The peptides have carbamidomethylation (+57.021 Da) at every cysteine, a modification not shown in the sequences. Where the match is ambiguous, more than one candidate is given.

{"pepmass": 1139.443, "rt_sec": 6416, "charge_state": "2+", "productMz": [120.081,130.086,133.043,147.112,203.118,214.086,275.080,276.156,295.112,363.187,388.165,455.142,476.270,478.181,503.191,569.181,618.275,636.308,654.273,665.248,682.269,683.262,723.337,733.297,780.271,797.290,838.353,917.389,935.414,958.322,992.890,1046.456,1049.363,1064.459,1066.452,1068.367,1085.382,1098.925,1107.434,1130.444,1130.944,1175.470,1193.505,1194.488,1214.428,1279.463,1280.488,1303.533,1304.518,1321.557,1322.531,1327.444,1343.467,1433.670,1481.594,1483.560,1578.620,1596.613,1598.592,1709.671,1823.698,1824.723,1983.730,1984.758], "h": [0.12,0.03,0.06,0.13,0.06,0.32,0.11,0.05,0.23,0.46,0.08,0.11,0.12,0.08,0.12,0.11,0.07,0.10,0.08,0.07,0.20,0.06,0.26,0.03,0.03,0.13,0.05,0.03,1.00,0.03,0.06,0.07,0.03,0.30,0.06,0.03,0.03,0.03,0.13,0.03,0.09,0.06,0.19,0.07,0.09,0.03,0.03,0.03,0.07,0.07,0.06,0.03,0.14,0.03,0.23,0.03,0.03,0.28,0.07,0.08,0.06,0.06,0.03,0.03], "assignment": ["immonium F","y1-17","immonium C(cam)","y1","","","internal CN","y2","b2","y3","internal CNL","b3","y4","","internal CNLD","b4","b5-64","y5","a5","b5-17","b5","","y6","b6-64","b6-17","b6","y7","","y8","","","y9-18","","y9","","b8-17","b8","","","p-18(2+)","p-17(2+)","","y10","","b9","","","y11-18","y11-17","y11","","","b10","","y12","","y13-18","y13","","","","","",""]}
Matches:
* FM[Oxidation]CNLDCQEEPDSCISEK	very strong, 99%
Chemical formula: C90H140N24O37S4 | Monoisotopic mass: 2276.8694 Da | Protein match: Alpha-galactosidase A (GLA, P06280) | Protein positions: 50-67 | Protein's organism: Homo sapiens | Observed mass: 2276.871 Da

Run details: The sample was obtained from Homo sapiens. The sample: material: breast tumour tissue (FFPE) spiked with super-SILAC mix. Enzymatic digestion was performed using trypsin. Fragmentation by HCD.